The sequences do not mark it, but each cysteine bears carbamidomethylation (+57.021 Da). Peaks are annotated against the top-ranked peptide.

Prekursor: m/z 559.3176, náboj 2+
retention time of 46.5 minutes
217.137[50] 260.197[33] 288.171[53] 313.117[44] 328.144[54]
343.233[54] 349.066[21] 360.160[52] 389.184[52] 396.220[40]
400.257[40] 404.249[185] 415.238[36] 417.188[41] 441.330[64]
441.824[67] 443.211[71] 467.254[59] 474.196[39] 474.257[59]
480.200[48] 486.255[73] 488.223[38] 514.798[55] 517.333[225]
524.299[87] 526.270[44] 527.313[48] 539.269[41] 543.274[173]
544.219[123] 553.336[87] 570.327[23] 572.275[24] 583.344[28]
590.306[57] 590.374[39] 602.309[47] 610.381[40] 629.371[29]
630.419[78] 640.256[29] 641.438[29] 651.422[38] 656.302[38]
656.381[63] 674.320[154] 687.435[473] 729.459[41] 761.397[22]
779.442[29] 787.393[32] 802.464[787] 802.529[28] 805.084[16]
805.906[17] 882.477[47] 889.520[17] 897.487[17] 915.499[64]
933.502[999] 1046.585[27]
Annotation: y9+ = 933.502 | y8+ = 802.464 | y7+ = 687.435 | y5+ = 517.333 | y4+ = 404.249 | y6+ = 630.419 | y9-H2O+ = 915.499 | y9++ = 467.254 | y10-H2O++ = 514.798 | a3+ = 288.171 | LMD internal = 360.160 | b5+ = 488.223 | y2+ = 260.197 | y10+ = 1046.585
Assignment: ALMDGLLSGIK
Chance of being right: 99%
Chemical formula: C49H88N12O15S | Calculated monoisotopic mass: 1116.6213 Da | Explained intensity: 57% | Backbone bonds with an ion: 8 of 10 | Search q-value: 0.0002 | Protein: Tapemeasure protein (22, Q9B099) | Neutral mass: 1116.621 Da

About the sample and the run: Source organism: Mycobacterium phage Bxb1. Sample details: material: purified phage particles; extract: SDS lysate, S-trap tryptic digest. Proteins were digested with trypsin. Acquisition was done on timsTOF Pro 2.